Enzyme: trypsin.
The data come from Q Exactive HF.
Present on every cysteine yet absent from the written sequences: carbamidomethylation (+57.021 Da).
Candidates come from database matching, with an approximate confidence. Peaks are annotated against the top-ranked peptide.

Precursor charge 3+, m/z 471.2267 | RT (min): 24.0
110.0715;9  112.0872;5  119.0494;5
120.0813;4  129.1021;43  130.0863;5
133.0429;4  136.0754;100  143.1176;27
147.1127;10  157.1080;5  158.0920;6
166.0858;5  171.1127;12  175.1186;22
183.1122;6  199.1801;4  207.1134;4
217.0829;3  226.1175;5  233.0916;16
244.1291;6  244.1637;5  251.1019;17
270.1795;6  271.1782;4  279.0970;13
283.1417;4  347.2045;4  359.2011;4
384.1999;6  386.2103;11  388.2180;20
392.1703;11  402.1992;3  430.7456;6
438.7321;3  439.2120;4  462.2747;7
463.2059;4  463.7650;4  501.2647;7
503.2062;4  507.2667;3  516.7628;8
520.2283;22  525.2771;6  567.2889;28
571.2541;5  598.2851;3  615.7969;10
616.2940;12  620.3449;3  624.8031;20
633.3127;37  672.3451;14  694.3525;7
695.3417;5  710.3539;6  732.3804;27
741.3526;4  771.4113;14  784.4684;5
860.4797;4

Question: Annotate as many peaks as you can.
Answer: {"y1": 175.12, "y3": 392.17, "y4": 520.23, "y5": 633.31, "y6": 732.38, "y7": 860.48, "y7++": 430.75, "y9++": 516.76, "y10++": 567.29, "y11++": 624.80, "b2": 279.10, "y1-H2O": 157.11, "y1-NH3": 158.09, "y4-NH3": 503.21, "y11-H2O++": 615.80, "a2": 251.10, "internal-DT": 217.08, "internal-DK": 244.13, "internal-TGDK": 402.20, "R-NH3 immonium": 112.09, "C(cam) immonium": 133.04, "Y immonium": 136.08, "y11-H2O++ isotope": 616.29}

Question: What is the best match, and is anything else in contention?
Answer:
1. YDTGDKVIQCGR	99%